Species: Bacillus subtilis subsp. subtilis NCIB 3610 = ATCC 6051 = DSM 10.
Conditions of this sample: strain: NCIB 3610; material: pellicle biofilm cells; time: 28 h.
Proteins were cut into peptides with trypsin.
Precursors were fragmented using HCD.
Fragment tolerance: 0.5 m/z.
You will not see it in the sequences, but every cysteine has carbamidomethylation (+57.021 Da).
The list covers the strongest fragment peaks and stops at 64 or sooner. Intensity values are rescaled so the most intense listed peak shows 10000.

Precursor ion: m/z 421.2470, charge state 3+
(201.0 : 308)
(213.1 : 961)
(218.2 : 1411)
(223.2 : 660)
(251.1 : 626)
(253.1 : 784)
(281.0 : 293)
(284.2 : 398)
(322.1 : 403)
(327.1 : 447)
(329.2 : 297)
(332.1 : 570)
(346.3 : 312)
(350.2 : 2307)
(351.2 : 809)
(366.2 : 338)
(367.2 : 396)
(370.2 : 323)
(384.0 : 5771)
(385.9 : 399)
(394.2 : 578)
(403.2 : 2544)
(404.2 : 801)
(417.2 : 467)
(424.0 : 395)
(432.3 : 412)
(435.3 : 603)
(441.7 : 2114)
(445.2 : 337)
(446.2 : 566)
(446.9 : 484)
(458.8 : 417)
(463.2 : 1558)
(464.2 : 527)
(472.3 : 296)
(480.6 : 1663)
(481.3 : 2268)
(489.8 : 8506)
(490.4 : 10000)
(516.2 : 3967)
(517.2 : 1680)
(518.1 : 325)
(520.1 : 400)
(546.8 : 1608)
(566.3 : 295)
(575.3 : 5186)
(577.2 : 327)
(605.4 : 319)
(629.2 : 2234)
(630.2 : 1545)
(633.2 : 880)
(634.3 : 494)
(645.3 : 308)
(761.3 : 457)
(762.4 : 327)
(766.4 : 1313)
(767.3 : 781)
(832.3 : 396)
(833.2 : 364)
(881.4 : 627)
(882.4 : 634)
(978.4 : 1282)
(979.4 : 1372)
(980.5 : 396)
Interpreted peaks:
| m/z | ion |
|---|---|
| 201.0 | y2-NH3 |
| 218.2 | y2 |
| 284.2 | b3 |
| 384.0 | y7^2 |
| 403.2 | y4 |
| 404.2 | y4 iso1 |
| 441.7 | y8^2 |
| 458.8 | b9^2 |
| 489.8 | y9^2 |
| 516.2 | y5 |
| 517.2 | y5 iso1 |
| 546.8 | y10^2 |
| 629.2 | y6 |
| 633.2 | b6 |
| 766.4 | y7 |
| 767.3 | y7 iso1 |
| 881.4 | y8 |
| 978.4 | y9 |
Rank 1: LGLPDHIIGQAK [very high]
Theoretical neutral mass: 1260.7190 Da; Matched intensity: 46%; Backbone bonds with an ion: 9 of 11; From protein: Putative endonuclease MutS2 (mutSB, P94545); Position in protein: 498-509; Protein's organism: Bacillus subtilis; Observed mass: 1260.719 Da; Residues the ladder does not order: L1-G2, A11-K12